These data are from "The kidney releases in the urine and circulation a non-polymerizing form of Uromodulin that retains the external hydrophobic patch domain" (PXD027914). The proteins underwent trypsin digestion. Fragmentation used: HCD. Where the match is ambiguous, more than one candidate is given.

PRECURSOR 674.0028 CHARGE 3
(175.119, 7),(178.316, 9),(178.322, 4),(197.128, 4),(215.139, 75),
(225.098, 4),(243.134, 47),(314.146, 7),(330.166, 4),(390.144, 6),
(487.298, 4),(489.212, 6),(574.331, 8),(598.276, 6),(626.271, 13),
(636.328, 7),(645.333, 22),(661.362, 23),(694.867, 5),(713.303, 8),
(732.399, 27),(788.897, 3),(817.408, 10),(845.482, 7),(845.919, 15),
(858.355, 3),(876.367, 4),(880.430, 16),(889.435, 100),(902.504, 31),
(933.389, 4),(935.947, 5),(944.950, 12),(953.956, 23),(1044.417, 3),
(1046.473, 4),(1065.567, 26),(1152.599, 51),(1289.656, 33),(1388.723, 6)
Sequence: LESGGGMVHSYGLASSQLAR (confident)
Formula: C85H138N26O29S
Mass error: +1.1 ppm
Share of listed intensity explained: 87%
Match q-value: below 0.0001
Precursor neutral mass: 2018.987 Da
Order taken from the database: G6-M7, Q17-A19
Peak annotations: 889.435 (y18^2), 215.139 (a2), 1152.599 (y11), 243.134 (b2), 1289.656 (y12), 902.504 (y9), 732.399 (y7), 1065.567 (y10), 953.956 (y19^2), 661.362 (y6), 645.333 (y12^2), 880.430 (y18-18^2), 845.919 (y17^2), 944.950 (y19-18^2), 817.408 (y16^2), 574.331 (y5), 175.119 (y1), 636.328 (y12-18^2), 845.482 (y8), 1388.723 (y13), 694.867 (y13^2), 487.298 (y4), 330.166 (b3), 225.098 (internal HS), 788.897 (y15^2)